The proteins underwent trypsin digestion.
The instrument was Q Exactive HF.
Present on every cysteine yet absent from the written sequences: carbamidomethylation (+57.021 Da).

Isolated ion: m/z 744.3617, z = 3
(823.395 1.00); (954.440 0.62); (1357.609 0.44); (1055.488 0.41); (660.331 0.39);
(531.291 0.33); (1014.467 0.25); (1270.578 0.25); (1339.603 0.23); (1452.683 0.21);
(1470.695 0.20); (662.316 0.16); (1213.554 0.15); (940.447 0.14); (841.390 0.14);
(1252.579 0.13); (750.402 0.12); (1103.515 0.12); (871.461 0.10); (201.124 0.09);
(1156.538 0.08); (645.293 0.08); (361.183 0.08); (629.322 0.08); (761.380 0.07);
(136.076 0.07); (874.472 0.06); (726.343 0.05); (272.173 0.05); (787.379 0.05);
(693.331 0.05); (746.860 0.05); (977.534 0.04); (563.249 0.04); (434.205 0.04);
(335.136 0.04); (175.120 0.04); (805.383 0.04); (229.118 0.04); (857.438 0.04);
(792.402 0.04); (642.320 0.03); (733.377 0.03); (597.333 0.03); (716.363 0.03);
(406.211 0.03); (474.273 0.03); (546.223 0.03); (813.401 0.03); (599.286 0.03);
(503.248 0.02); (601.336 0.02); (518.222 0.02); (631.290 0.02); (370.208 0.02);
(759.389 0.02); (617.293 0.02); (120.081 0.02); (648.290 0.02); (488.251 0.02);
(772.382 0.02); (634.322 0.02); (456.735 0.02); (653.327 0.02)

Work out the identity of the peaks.
175.120  y1
361.183  y3
474.273  y4
531.291  y5
660.331  y6
823.395  y7
954.440  y8
1055.488  y9
1156.538  y10
1213.554  y11
1270.578  y12
1357.609  y13
1470.695  y14
229.118  b2
563.249  b5
662.316  b6
761.380  b7
874.472  b8
642.320  y6-H2O
805.383  y7-H2O
1252.579  y12-H2O
1339.603  y13-H2O
1452.683  y14-H2O
546.223  b5-NH3
645.293  b6-NH3
857.438  b8-NH3
201.124  a2
634.322  a6
335.136  int. YGN
370.208  int. GNVV
434.205  int. YGNV
136.076  immonium Y

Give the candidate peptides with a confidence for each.
DLYGNVVLSGGTTMYEGIGER - confident, 99%

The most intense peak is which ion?
Peak at m/z 823.395, assigned y7: the last 7 residues (YEGIGER), charge 1+.

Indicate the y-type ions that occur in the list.
y1, y3, y4, y5, y6, y7, y8, y9, y10, y11, y12, y13 and y14.

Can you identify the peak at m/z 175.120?
At m/z 175.120: y1, corresponding to the last residue (R), charge 1+.